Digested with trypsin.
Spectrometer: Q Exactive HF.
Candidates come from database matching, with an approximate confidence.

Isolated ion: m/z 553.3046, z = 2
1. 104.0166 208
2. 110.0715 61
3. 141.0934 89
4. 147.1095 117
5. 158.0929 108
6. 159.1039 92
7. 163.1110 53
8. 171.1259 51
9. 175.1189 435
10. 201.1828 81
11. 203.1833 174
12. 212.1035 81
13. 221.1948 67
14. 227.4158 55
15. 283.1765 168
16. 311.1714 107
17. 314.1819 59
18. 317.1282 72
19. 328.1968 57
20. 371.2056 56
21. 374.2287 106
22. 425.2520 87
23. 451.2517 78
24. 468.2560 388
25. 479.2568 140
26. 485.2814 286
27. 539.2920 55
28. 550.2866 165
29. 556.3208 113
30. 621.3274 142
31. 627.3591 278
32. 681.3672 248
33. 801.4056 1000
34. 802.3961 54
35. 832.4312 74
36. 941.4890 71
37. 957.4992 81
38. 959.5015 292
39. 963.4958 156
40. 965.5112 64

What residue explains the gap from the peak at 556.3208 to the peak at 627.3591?
The gap is 71.0383, which matches alanine (A), residue mass 71.0371.

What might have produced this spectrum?
(+304.21)-C(+71.04)AAPGGVR
Probability: 90%

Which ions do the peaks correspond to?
{"y1-NH3": 158.0929, "y1": 175.1189, "internal PGG": 212.1035, "internal PGGV": 311.1714, "y7++": 314.1819, "y4-NH3": 371.2056, "y5-NH3": 468.2560, "b1": 479.2568, "y5": 485.2814, "y6-NH3": 539.2920, "b2": 550.2866, "y6": 556.3208, "b3": 621.3274, "y7": 627.3591, "b6": 832.4312}

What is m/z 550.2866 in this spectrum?
The ion at m/z 550.2866 is b2, corresponding to the first 2 residues (CA), charge 1+.